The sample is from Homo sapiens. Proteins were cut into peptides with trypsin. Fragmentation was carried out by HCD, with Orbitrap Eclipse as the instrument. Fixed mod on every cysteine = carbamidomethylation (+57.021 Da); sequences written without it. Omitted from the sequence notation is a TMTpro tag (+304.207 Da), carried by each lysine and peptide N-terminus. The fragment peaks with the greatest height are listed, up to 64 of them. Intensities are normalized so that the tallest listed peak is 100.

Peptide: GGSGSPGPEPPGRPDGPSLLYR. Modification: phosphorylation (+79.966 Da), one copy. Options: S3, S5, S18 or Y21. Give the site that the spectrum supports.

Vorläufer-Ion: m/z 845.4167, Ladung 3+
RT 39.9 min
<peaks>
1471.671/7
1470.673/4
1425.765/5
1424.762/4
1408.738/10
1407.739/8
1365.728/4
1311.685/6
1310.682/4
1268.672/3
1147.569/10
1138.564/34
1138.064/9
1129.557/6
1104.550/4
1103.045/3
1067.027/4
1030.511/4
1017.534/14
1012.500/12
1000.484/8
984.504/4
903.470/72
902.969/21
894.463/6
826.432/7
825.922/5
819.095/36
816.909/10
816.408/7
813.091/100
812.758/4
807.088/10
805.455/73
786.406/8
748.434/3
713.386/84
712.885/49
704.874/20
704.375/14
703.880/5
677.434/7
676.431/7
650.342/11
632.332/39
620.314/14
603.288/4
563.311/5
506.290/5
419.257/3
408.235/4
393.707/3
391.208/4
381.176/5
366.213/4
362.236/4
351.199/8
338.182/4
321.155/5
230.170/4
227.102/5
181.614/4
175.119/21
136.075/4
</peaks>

So it is S5: GGSGS[+79.9663]PGPEPPGRPDGPSLLYR. The modification must be on S5, not on S3, to fit b3 at 506.290 and b4 at 563.311. y13 2+ at 712.885, y7 at 805.455 and y17 2+ at 902.969 can be explained by S5 but not by S18. Fits S5, not Y21: y13 2+ at 712.885, y7 at 805.455 and y17 2+ at 902.969.

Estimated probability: 99%
What each peak is: y13 2+ isotope = 713.386, y7 = 805.455, y13 2+ = 712.885, b5-H3PO4 = 632.332, y1 = 175.119, y17 2+ = 902.969, y13-NH3 2+ isotope = 704.874, y9 = 1017.534, int(PPGRPD) = 620.314, y13-NH3 2+ = 704.375, b9-H3PO4 = 1012.500, y13-NH3 isotope = 1408.738, b15-H3PO4 2+ isotope = 816.909, y13-NH3 = 1407.739, b7-H3PO4 = 786.406, b15-H3PO4 2+ = 816.408, y12-NH3 isotope = 1311.685, y17-NH3 2+ = 894.463, int(PGPE) = 381.176, b4 = 563.311, y2-NH3 = 321.155, y13-H2O 2+ = 703.880, int(PE) = 227.102, y13 isotope = 1425.765, b3 = 506.290, Imm-Y = 136.075, y12-NH3 = 1310.682, parent-H3PO4 3+ = 812.758, y2 = 338.182, b1 = 362.236, int(PPGR) = 408.235, y13 = 1424.762, y6 = 748.434, b2 = 419.257